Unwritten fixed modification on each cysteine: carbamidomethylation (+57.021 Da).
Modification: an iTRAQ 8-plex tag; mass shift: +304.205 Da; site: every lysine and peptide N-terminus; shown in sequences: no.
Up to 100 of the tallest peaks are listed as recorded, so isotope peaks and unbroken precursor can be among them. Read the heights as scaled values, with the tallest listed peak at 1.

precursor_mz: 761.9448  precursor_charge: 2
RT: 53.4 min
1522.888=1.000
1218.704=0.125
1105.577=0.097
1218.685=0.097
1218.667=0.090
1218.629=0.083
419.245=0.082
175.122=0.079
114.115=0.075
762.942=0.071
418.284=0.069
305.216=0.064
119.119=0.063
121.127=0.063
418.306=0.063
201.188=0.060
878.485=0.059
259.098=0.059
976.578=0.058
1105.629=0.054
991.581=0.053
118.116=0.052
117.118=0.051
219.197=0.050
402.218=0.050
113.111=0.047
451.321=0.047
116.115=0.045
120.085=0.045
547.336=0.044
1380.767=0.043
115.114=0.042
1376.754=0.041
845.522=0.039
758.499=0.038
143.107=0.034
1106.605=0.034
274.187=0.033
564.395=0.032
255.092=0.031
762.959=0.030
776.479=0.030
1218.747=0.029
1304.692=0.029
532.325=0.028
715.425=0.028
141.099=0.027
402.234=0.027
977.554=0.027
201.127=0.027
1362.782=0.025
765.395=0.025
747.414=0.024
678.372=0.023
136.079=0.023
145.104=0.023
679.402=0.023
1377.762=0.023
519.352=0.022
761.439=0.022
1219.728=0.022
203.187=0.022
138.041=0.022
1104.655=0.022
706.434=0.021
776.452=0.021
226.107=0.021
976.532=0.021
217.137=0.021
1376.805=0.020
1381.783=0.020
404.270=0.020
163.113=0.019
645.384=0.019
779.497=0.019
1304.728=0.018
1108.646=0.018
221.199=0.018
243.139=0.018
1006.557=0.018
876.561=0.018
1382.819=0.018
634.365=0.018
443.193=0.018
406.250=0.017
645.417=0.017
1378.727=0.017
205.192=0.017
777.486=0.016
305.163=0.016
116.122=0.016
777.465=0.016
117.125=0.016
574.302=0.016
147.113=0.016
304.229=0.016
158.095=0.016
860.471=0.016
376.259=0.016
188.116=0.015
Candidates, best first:
#1 LEMSLLIPFR, probability 99%
PTMs: only the fixed ones
Chemical formula: C64[13C]7H119N16[15N]O17S
Calculated monoisotopic mass: 1521.8896 Da
Mass error: -9.5 ppm
Backbone bonds with an ion: 8 of 9
Protein's organism: Arachis hypogaea
Peaks accounted for:
ion	m/z
reporter ion	113.111
reporter ion	114.115
reporter ion	115.114
reporter ion	116.115
reporter ion	116.122
reporter ion	117.118
reporter ion	118.116
reporter ion	119.119
y1-NH3	158.095
y1	175.122
y2-NH3	305.163
intact tag	305.216
y3-NH3	402.218
y3	419.245
a2	519.352
y4	532.325
b2	547.336
y5	645.417
b3	678.372
b4-H2O	747.414
y6	758.499
y7	845.522
b5-H2O	860.471
b5	878.485
y8	976.578
b6	991.581
b7	1104.655
y9	1105.629

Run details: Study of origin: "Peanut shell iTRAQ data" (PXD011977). Sample source (organism): Arachis hypogaea. The sample: run type: fraction series; material: shell; extract: high-pH reversed-phase peptide fraction; itraq channels: mixed treatment conditions. The enzyme used for digestion was trypsin. The instrument in this experiment was TripleTOF 5600.